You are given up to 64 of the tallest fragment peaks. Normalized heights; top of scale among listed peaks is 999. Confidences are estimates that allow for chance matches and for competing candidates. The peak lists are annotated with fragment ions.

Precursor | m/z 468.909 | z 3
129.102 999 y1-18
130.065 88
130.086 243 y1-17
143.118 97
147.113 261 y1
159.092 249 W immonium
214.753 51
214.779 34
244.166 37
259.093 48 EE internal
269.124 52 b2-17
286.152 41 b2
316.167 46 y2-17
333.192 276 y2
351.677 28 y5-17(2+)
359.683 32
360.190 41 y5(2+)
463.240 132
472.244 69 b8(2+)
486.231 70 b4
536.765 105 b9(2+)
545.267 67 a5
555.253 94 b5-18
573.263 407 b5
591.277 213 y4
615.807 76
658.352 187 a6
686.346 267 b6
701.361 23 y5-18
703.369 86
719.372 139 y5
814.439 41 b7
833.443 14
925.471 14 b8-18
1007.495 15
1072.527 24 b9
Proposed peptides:
* EREASLKEEWK: 99%
Calculated monoisotopic mass: 1403.7045 Da; Explained intensity: 86%; Bonds covered: 8 of 10; Observed mass: 1403.705 Da

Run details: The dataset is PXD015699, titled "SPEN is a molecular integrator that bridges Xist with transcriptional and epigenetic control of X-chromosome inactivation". The sample is from Mus musculus. Proteins were cut into peptides with trypsin. Spectra from Q Exactive HF-X, fragmentation method HCD.